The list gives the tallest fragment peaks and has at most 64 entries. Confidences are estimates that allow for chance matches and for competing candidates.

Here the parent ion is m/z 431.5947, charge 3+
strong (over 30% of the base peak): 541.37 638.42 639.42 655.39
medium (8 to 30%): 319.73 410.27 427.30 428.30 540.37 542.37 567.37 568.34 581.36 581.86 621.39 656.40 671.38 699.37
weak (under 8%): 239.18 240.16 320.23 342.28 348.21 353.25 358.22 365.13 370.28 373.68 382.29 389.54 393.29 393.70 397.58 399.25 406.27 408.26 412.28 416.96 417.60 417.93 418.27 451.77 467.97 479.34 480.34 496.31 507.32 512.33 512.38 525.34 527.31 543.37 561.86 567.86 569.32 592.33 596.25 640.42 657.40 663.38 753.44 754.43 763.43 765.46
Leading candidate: KQIGIDPPRGVL 0.99
Mods: none; Calculated mass: 1291.7612 Da; Mass error: +0.8 ppm; Bond coverage: 6 of 11; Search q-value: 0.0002; Protein: 26S proteasome regulatory subunit 6B (PSMC4, P43686); Position in protein: 192-203; Precursor neutral mass: 1291.762 Da; Stretches of unproven order: K1-I3, P8-V11
Labelled peaks:
239.18: b2-H2O
240.16: b2-NH3
342.28: a3
353.25: b3-NH3
370.28: b3
410.27: b4-NH3
427.30: b4
540.37: b5
541.37: y5
542.37: y5 iso1
581.36: b11²⁺
621.39: y6-NH3
638.42: y6
639.42: y6 iso1
655.39: b6
656.40: b6 iso1
753.44: y7

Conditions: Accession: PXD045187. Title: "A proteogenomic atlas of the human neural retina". In terms of species, the sample is from Homo sapiens. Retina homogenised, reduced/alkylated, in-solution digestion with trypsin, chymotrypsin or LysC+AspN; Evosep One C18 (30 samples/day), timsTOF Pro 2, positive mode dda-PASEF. Sample conditions: material: neural retina; clinical group: healthy (no visual impairment). Peptides were produced with chymotrypsin as the protease. Instrument = timsTOF Pro 2. Expect fragment mass errors of up to 0.5 m/z.